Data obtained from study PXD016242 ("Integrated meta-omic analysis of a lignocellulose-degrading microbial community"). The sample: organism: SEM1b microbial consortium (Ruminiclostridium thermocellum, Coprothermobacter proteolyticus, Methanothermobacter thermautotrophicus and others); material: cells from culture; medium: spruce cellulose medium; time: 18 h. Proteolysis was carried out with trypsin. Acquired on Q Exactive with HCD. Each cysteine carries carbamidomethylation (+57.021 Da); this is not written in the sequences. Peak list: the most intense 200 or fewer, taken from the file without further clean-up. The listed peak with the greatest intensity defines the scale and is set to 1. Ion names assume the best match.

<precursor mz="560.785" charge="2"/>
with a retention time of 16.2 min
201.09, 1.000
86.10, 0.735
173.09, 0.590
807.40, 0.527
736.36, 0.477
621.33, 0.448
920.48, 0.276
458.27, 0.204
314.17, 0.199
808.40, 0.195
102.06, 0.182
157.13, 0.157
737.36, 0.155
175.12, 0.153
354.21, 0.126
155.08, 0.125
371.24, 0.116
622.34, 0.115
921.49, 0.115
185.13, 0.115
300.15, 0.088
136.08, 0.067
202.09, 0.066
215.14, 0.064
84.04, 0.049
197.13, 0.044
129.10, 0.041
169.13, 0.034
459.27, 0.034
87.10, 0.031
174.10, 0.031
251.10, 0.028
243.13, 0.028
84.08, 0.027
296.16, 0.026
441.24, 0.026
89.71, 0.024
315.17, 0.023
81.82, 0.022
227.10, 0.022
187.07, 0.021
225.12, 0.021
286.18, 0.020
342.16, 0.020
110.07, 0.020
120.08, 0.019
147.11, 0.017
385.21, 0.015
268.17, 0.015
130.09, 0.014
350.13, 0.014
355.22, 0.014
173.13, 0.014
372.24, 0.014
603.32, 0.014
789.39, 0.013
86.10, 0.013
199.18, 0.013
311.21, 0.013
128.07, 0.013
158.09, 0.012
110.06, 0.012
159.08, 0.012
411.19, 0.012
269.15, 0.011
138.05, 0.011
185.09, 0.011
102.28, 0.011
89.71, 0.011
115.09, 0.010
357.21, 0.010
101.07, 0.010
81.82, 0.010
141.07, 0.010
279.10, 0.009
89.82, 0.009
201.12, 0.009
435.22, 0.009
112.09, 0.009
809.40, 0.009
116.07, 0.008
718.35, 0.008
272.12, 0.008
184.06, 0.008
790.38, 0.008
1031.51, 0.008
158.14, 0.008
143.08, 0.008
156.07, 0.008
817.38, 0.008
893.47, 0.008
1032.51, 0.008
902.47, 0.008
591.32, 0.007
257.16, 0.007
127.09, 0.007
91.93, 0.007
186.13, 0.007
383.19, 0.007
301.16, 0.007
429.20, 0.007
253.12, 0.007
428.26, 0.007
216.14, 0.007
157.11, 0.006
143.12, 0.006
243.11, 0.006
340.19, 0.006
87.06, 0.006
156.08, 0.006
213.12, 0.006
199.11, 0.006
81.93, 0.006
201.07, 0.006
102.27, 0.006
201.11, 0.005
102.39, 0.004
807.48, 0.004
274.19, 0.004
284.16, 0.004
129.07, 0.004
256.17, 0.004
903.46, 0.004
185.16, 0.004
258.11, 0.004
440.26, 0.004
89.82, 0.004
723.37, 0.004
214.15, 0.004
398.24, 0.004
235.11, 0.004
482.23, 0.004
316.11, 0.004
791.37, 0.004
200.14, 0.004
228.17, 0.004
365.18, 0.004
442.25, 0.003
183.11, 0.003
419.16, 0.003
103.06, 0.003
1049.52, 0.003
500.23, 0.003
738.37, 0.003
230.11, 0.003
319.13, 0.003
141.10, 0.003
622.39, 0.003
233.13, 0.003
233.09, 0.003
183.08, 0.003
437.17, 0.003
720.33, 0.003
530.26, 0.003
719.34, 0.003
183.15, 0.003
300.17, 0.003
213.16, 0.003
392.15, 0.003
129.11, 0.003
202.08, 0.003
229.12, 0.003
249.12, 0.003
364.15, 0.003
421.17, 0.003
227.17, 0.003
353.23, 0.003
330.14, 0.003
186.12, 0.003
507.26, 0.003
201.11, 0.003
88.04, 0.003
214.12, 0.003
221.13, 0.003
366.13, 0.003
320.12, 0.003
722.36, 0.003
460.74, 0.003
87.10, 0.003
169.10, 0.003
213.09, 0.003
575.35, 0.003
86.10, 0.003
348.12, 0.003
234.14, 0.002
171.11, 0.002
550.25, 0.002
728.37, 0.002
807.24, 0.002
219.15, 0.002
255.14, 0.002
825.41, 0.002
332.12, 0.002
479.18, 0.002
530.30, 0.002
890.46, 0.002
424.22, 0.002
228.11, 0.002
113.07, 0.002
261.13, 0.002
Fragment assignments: 175.12 y1; 274.19 y2; 371.24 y3; 458.27 y4; 621.33 y5; 736.36 y6; 807.40 y7; 920.48 y8; 460.74 y8^2; 1049.52 y9; 201.09 b2; 314.17 b3; 385.21 b4; 500.23 b5; 157.11 y1-H2O; 158.09 y1-NH3; 257.16 y2-NH3; 353.23 y3-H2O; 354.21 y3-NH3; 440.26 y4-H2O; 441.24 y4-NH3; 603.32 y5-H2O; 718.35 y6-H2O; 719.34 y6-NH3; 789.39 y7-H2O; 790.38 y7-NH3; 902.47 y8-H2O; 1031.51 y9-H2O; 183.08 b2-H2O; 296.16 b3-H2O; 482.23 b5-H2O; 173.09 a2; 286.18 a3; 357.21 a4; 157.13 internal LA-CO; 159.08 internal AD-CO; 169.13 internal PV-CO; 185.09 internal SP; 185.13 internal LA; 187.07 internal AD; 197.13 internal PV; 215.14 internal EL-CO; 225.12 internal EL-H2O; 233.09 internal YS-H2O; 243.13 internal EL; 251.10 internal YS; 279.10 internal DY; 284.16 internal SPV; 300.15 internal LAD; 348.12 internal DYS-H2O; 350.13 internal ADY; 366.13 internal DYS; 429.20 internal ELAD; 437.17 internal ADYS; 84.04 imm. E-H2O; 86.10 imm. L/I; 88.04 imm. D; 102.06 imm. E; 112.09 imm. R-NH3; 129.11 imm. R; 136.08 imm. Y; 158.14 internal LA-CO iso1; 174.10 a2 iso1; 186.13 internal LA iso1; 216.14 internal EL-CO iso1; 301.16 internal LAD iso1; 315.17 b3 iso1; 355.22 y3-NH3 iso1; 372.24 y3 iso1; 442.25 y4-NH3 iso1; 459.27 y4 iso1; 622.34 y5 iso1; 737.36 y6 iso1; 738.37 y6 iso2; 808.40 y7 iso1; 809.40 y7 iso2; 921.49 y8 iso1; 1032.51 y9-H2O iso1
ID: AELADYSPVR, high
Formula: C49H77N13O17
Theoretical neutral mass: 1119.5560 Da
Explained intensity: 87%
From protein: Proline--tRNA ligase (proS, F4LU79)
Measured neutral mass: 1119.555 Da
Stretches of unproven order: none